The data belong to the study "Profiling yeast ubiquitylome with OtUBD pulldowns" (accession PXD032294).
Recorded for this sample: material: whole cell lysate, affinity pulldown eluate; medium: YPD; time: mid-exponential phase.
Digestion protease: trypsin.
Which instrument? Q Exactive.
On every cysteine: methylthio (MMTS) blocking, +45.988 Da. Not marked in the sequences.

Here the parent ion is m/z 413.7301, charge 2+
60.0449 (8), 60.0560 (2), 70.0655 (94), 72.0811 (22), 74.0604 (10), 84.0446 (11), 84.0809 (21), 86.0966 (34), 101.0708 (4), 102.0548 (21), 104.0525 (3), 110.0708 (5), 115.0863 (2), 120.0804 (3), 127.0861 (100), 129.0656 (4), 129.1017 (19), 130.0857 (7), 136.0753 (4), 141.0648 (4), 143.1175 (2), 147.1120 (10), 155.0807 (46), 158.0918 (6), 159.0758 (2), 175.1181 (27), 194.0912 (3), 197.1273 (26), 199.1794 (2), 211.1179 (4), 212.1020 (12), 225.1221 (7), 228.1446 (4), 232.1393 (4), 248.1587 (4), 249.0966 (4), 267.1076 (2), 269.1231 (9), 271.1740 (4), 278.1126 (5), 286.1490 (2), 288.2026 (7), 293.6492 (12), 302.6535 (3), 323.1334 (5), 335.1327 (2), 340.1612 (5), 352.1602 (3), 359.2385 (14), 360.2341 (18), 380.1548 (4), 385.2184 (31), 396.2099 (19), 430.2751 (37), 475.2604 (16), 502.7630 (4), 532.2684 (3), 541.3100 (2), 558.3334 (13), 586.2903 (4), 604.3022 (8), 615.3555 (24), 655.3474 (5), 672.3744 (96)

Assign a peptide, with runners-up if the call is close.
GPGGQAALR
Estimated confidence: 99%

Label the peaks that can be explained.
175.1181: y1 +R, 288.2026: y2 +L, 359.2385: y3 +A, 430.2751: y4 +A, 558.3334: y5 +Q, 615.3555: y6 +G, 672.3744: y7 +G, 385.2184: y8^2+ +P, 155.0807: b2 +GP, 212.1020: b3 +G, 269.1231: b4 +G, 158.0918: y1-NH3, 271.1740: y2-NH3, 541.3100: y5-NH3, 655.3474: y7-NH3, 194.0912: b3-H2O, 380.1548: b5-NH3, 127.0861: a2, 340.1612: internal PGGQ, 70.0655: imm(P), 84.0446: imm(Q-NH3), 86.0966: imm(L/I), 101.0708: imm(Q)

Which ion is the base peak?
Ion: a2. m/z: 127.0861. Corresponds to the first 2 residues (GP), charge 1+, minus CO.

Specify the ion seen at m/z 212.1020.
Peak at m/z 212.1020, assigned b3: the first 3 residues (GPG), charge 1+.

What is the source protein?
Small ribosomal subunit protein uS11A (RPS14A, P06367), residues 95 to 103; it is shared, with other genes numbering 1.

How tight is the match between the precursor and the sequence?
Theory gives m/z 413.7301; the error is then -0.1 ppm.